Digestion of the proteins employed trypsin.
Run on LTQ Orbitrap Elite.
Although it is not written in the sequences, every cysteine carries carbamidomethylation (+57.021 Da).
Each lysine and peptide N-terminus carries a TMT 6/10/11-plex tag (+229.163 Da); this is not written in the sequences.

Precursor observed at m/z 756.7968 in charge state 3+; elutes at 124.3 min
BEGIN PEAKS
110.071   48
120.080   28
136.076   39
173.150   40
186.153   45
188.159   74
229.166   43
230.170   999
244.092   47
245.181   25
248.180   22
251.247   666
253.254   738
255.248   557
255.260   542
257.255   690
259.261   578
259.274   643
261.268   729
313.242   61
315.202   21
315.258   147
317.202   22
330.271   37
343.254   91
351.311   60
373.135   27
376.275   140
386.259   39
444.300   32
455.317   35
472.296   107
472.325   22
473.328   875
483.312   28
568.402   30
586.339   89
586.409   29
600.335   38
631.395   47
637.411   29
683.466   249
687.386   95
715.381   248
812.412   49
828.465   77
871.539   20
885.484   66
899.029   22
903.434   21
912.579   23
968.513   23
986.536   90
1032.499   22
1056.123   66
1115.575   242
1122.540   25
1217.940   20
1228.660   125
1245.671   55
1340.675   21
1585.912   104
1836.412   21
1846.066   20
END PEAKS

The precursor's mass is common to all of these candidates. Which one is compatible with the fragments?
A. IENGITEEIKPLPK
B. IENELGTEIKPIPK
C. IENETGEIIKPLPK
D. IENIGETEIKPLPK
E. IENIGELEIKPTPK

B, sequence IENELGTEIKPIPK. A count of matched b and y ions gives 11 for A, 14 for B, 11 for C, 12 for D and 6 for E.

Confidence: almost certain
Peak annotations:
mz,ion
230.170,whole tag
315.258,a1
343.254,b1
373.135,int(ENE)
376.275,y1
444.300,a2
455.317,y2-H2O
472.296,b2
473.328,y2
568.402,y3-H2O
586.339,b3
586.409,y3
683.466,y4
687.386,a4
715.381,b4
828.465,b5
885.484,b6
986.536,b7
1115.575,b8
1228.660,b9
1585.912,b10